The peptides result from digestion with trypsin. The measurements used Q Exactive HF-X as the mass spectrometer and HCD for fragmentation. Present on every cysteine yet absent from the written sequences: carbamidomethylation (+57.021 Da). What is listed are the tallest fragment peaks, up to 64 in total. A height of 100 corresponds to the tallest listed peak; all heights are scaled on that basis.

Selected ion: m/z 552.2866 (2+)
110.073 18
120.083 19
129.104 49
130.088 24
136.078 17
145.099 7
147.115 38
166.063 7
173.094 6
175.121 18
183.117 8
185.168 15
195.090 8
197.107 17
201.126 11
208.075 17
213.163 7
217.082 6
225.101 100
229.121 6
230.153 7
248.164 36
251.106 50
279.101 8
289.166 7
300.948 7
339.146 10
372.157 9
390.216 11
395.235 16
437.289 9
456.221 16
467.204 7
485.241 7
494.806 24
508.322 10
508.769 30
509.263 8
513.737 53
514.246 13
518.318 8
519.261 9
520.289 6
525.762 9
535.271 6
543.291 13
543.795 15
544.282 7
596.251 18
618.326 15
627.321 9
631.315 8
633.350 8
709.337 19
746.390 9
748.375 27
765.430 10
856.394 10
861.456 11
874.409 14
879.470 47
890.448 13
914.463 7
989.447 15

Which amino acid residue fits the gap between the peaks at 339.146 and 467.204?
Gap of 128.058 observed, consistent with residue mass 128.059 for glutamine (Q).

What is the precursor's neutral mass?
In daltons, 1102.559, from (m/z − 1.00728) × 2.

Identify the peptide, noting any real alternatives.
SHNQELFTK - very strong, 99%

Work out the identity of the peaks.
b2 (225.101), y1-H2O (129.104), y7 (879.470), y1 (147.115), y2 (248.164), y8²⁺ (508.769), y1-NH3 (130.088), b6 (709.337), immonium F (120.083), immonium H (110.073), b5 (596.251), a2 (197.107), y3 (395.235), y7-H2O (861.456), y6 (765.430), b3 (339.146), y4 (508.322), int(NQE) (372.157), int(NQEL) (485.241), y2-H2O (230.153), b4 (467.204)

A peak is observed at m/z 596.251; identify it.
Identity of m/z 596.251: b5 - the first 5 residues (SHNQE), charge 1+.

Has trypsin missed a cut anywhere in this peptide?
No missed sites.

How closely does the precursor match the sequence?
The mass error is +16.2 ppm, as the calculated m/z is 552.2776.